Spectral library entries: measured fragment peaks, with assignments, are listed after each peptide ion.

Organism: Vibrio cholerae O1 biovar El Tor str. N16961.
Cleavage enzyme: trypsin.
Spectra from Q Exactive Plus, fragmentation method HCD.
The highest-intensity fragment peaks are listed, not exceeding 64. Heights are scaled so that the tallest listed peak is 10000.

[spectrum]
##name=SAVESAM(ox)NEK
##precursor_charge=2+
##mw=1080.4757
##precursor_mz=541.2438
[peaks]
{102.055, 1075} <imm(E)>
{115.086, 397}
{116.070, 1021}
{120.081, 1455}
{129.065, 311}
{129.102, 1561} <y1-H2O>
{130.086, 440} <y1-NH3>
{131.081, 2188} <a2>
{133.086, 3066}
{136.075, 2301}
{143.118, 507}
{147.076, 428}
{147.112, 1141} <y1>
{159.076, 2476} <b2>
{159.089, 377}
{175.118, 2595}
{177.112, 478}
{189.086, 405}
{201.122, 1849}
{207.112, 948}
{213.122, 454}
{217.081, 433}
{229.117, 1241}
{233.094, 325}
{245.075, 341}
{258.144, 600} <b3>
{262.150, 4810}
{276.099, 306}
{279.132, 322}
{371.225, 563}
{373.024, 449}
{377.176, 1219}
{390.199, 312} <y3>
{442.154, 487}
{448.213, 1282}
{477.161, 1680}
{487.262, 361}
{490.261, 1255}
{513.227, 407}
{563.242, 1844}
{574.268, 439}
{596.269, 1185}
{606.266, 338}
{608.261, 343} <y5>
{619.299, 1346}
{631.301, 523} <y6-CH4SO>
{661.307, 546}
{676.323, 2494}
{693.302, 612}
{695.302, 2301} <y6>
{711.291, 10000}
{718.319, 1533}
{730.328, 1052}
{742.330, 357} <b8-CH4SO>
{747.366, 1804}
{760.341, 1099} <y7-CH4SO>
{806.336, 425} <b8>
{824.338, 2329} <y7>
{830.387, 496}
{923.407, 484} <y8>
Confidence: 99%

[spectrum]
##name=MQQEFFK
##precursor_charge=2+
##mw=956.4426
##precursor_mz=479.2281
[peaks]
{101.071, 2264} <imm(Q)>
{102.055, 1038} <imm(E)>
{104.053, 8867} <imm(M)>
{120.080, 7358} <imm(F)>
{129.065, 1060}
{129.102, 8477} <y1-H2O>
{130.086, 5000} <y1-NH3>
{136.075, 3755}
{143.117, 7197}
{147.112, 8145} <y1>
{149.074, 2788}
{159.091, 1051}
{171.112, 1487}
{173.128, 8203}
{175.118, 2666}
{196.144, 1982}
{197.128, 4072}
{199.180, 7700}
{201.122, 4238}
{214.154, 2849}
{215.138, 1350}
{216.097, 1335}
{225.122, 1039}
{227.175, 3733}
{240.097, 1637}
{243.078, 1058} <b2-NH3>
{244.164, 1226}
{246.179, 1385}
{258.107, 1005}
{260.105, 1497} <b2>
{294.180, 2484} <y2>
{310.175, 1637}
{317.216, 1005}
{341.217, 2133}
{347.190, 975}
{359.263, 1027}
{369.139, 1947}
{405.176, 1021} <int QEF>
{417.218, 3484}
{430.191, 1305}
{438.269, 4272}
{439.278, 1199}
{441.247, 2384} <y3>
{470.764, 2076}
{489.336, 1116}
{502.297, 4602}
{532.245, 3721}
{570.288, 1080} <y4>
{613.327, 1796}
{624.307, 1626}
{633.320, 1025}
{645.332, 1390}
{680.331, 1015} <y5-H2O>
{681.325, 2639} <y5-NH3>
{695.342, 2192}
{698.348, 2637} <y5>
{717.386, 7080}
{732.367, 10000}
{759.423, 5005}
{788.447, 4392}
{809.381, 3406} <y6-NH3>
{826.404, 1671} <y6>
{844.436, 1738}
{845.447, 2009}
Confidence: 99%

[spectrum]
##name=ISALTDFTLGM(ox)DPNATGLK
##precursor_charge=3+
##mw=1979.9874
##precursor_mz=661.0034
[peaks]
{101.070, 363}
{102.055, 367}
{104.052, 370} <imm(M)>
{110.071, 983}
{120.080, 4087} <imm(F)>
{124.039, 408}
{129.102, 2283} <y1-H2O>
{130.085, 367} <y1-NH3>
{136.075, 2102}
{147.112, 1490} <y1>
{157.133, 464} <int AL-CO>
{159.090, 460}
{169.133, 328}
{173.128, 1573} <a2>
{175.118, 869}
{183.112, 1415} <b2-H2O>
{185.128, 509} <int AL>
{185.164, 359}
{187.107, 323}
{187.144, 458} <int LT-CO>
{188.036, 524}
{197.128, 423} <int LT-H2O>
{199.179, 319}
{201.122, 1914} <b2>
{205.063, 274} <int GM(ox)>
{215.138, 967} <int LT>
{217.080, 380} <int TD>
{223.106, 267}
{235.109, 371}
{254.149, 1926} <b3-H2O>
{256.093, 273}
{263.067, 312} <int M(ox)D>
{272.159, 1465} <b3>
{317.217, 1355} <y3>
{320.089, 1289} <int GM(ox)D>
{350.702, 297} <y7++>
{355.198, 765}
{357.248, 443}
{364.150, 530} <int TDF>
{418.264, 1109} <y4>
{433.175, 411} <int LGM(ox)D>
{447.186, 311}
{470.217, 425}
{489.302, 497} <y5>
{601.311, 473} <b6>
{603.342, 511} <y6>
{617.291, 447}
{633.313, 347}
{635.296, 447}
{700.399, 10000} <y7>
{718.341, 487}
{781.389, 341}
{815.423, 2847} <y8>
{820.451, 462}
{831.416, 1124} <b8-H2O>
{898.456, 464} <y9-CH4SO>
{926.463, 385}
{955.486, 2260} <y10-CH4SO>
{956.475, 928}
{962.445, 932}
{1019.476, 5308} <y10>
{1068.552, 355}
{1132.557, 1364} <y11>
{1233.594, 425}
Confidence: 99%

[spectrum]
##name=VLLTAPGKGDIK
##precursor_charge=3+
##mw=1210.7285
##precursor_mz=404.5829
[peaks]
{101.071, 699}
{110.071, 441}
{120.080, 3058}
{129.102, 5124} <y1-H2O>
{130.085, 2626} <y1-NH3>
{134.992, 412}
{136.075, 2071}
{142.122, 717}
{143.117, 2115}
{145.096, 1354}
{147.112, 5558} <y1>
{157.133, 4912}
{170.058, 976}
{173.091, 916}
{173.128, 1867}
{175.118, 3654}
{185.129, 2155}
{185.164, 9526} <a2>
{187.144, 1688}
{197.128, 4059}
{199.180, 2534}
{201.121, 868}
{213.159, 3170} <b2>
{215.138, 1385}
{218.148, 463}
{227.173, 1198}
{234.142, 736}
{242.184, 834} <y2-H2O>
{260.196, 5413} <y2>
{268.164, 2003}
{276.164, 940}
{283.175, 1745} <int PGK>
{288.201, 2532}
{289.205, 4627}
{294.178, 760}
{310.209, 471}
{322.186, 6713}
{323.185, 805}
{347.227, 829}
{357.710, 2809} <y7++>
{387.199, 747}
{393.231, 416} <y8++>
{432.240, 924} <y4>
{437.212, 1924}
{455.222, 4723} <int PGKGD>
{526.254, 1218}
{552.236, 406}
{560.315, 440}
{561.315, 1063}
{568.309, 1585} <int PGKGDI>
{569.305, 460}
{595.311, 880}
{607.299, 1085}
{617.361, 1734} <y6>
{623.275, 6409}
{639.334, 2422}
{694.311, 5518}
{696.383, 947}
{714.411, 10000} <y7>
{740.393, 1386}
{785.450, 3453} <y8>
{786.441, 1017}
{886.495, 2416} <y9>
{887.482, 1274}
Confidence: 99%